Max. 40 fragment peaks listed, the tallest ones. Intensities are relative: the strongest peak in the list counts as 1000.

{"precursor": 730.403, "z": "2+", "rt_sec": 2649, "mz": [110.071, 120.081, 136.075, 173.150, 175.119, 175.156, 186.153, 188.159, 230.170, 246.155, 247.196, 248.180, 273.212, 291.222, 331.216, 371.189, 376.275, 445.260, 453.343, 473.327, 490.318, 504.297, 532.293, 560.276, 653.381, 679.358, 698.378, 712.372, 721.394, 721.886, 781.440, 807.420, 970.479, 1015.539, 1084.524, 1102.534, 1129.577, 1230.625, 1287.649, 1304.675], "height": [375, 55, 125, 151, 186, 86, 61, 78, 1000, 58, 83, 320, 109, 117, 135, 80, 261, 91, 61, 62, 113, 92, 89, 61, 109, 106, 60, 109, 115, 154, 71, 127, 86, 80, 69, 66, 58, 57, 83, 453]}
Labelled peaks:
- 376.275: y1
- 490.318: y2
- 653.381: y3
- 781.440: y4
- 1015.539: y6
- 1129.577: y7
- 331.216: b1
- 445.260: b2
- 532.293: b3
- 679.358: b4
- 807.420: b5
- 970.479: b6
- 1084.524: b7
- 504.297: a3
- 721.394: p-H2O^2+
- 721.886: p-NH3^2+
- 120.081: imm F
- 136.075: imm Y
- 230.170: intact tag
Peptide candidates:
* [TMT6plex]-TNSFQYNK[TMT6plex]: secure
Formula: C60[13C]8H104N14[15N]2O19
Monoisotopic mass: 1458.7873 Da
Intensity explained: 52%
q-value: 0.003
Protein: Uncharacterized protein (PF3D7_0822900, Q8IB63)
Position in protein: 617-624
Organism: Plasmodium falciparum
Measured neutral mass: 1458.791 Da
Termini: one end was not made by the enzyme

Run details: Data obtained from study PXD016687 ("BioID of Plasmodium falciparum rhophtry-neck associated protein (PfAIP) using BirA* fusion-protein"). The sample under study is from Plasmodium falciparum. Digestion enzyme: trypsin.